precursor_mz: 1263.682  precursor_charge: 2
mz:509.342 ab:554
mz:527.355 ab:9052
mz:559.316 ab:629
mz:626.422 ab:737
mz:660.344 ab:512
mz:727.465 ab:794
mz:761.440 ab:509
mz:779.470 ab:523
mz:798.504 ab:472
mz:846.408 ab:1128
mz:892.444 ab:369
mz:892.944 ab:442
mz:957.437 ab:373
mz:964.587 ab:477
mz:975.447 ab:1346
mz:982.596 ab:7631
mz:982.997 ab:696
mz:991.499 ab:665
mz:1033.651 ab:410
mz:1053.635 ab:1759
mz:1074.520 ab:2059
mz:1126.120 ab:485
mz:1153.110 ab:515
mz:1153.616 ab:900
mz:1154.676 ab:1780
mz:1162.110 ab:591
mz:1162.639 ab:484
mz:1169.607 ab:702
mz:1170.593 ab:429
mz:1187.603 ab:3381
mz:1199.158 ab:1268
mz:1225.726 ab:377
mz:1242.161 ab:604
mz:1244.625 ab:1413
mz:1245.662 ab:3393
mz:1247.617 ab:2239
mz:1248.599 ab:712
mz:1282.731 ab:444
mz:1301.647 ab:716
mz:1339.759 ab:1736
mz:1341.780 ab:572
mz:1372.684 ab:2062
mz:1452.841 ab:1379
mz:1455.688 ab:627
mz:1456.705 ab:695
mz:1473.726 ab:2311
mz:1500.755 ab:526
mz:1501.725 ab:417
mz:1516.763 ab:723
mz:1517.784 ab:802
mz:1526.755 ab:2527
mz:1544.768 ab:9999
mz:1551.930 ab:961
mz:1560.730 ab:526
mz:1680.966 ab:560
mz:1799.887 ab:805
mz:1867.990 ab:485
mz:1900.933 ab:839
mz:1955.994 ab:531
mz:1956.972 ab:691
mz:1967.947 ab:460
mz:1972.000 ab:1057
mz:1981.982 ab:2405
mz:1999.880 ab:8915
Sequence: EFNLRGEEVLGGATAPSATVPLIGK
Match probability: 0.99
Mods: none | Elemental formula: C112H184N30O36 | Monoisotopic mass: 2525.3490 Da | Share of listed intensity explained: 68% | Cleavages seen: 16 of 24 | Precursor neutral mass: 2525.349 Da
Peak identities:
mz:509.342 ab:554 unassigned
mz:527.355 ab:9052 y5
mz:559.316 ab:629 unassigned
mz:626.422 ab:737 y6
mz:660.344 ab:512 b5
mz:727.465 ab:794 y7
mz:761.440 ab:509 unassigned
mz:779.470 ab:523 unassigned
mz:798.504 ab:472 y8
mz:846.408 ab:1128 b7
mz:892.444 ab:369 unassigned
mz:892.944 ab:442 unassigned
mz:957.437 ab:373 b8-H2O
mz:964.587 ab:477 y10-H2O
mz:975.447 ab:1346 b8
mz:982.596 ab:7631 y10
mz:982.997 ab:696 unassigned
mz:991.499 ab:665 b20-H2O++
mz:1033.651 ab:410 unassigned
mz:1053.635 ab:1759 y11
mz:1074.520 ab:2059 b9
mz:1126.120 ab:485 unassigned
mz:1153.110 ab:515 b23-H2O++
mz:1153.616 ab:900 b23-H2O++ isotope
mz:1154.676 ab:1780 y12
mz:1162.110 ab:591 b23++
mz:1162.639 ab:484 unassigned
mz:1169.607 ab:702 unassigned
mz:1170.593 ab:429 unassigned
mz:1187.603 ab:3381 b10
mz:1199.158 ab:1268 y24++
mz:1225.726 ab:377 y13
mz:1242.161 ab:604 unassigned
mz:1244.625 ab:1413 b11
mz:1245.662 ab:3393 unassigned
mz:1247.617 ab:2239 unassigned
mz:1248.599 ab:712 unassigned
mz:1282.731 ab:444 y14
mz:1301.647 ab:716 b12
mz:1339.759 ab:1736 y15
mz:1341.780 ab:572 unassigned
mz:1372.684 ab:2062 b13
mz:1452.841 ab:1379 y16
mz:1455.688 ab:627 unassigned
mz:1456.705 ab:695 b14-NH3
mz:1473.726 ab:2311 b14
mz:1500.755 ab:526 unassigned
mz:1501.725 ab:417 unassigned
mz:1516.763 ab:723 a15
mz:1517.784 ab:802 unassigned
mz:1526.755 ab:2527 b15-H2O
mz:1544.768 ab:9999 b15
mz:1551.930 ab:961 unassigned
mz:1560.730 ab:526 unassigned
mz:1680.966 ab:560 y18
mz:1799.887 ab:805 b18
mz:1867.990 ab:485 unassigned
mz:1900.933 ab:839 b19
mz:1955.994 ab:531 unassigned
mz:1956.972 ab:691 unassigned
mz:1967.947 ab:460 unassigned
mz:1972.000 ab:1057 unassigned
mz:1981.982 ab:2405 b20-H2O
mz:1999.880 ab:8915 unassigned

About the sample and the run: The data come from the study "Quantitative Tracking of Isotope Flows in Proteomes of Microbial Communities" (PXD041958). The proteins were cleaved with trypsin. Instrument and fragmentation method: LTQ Orbitrap Velos, CID.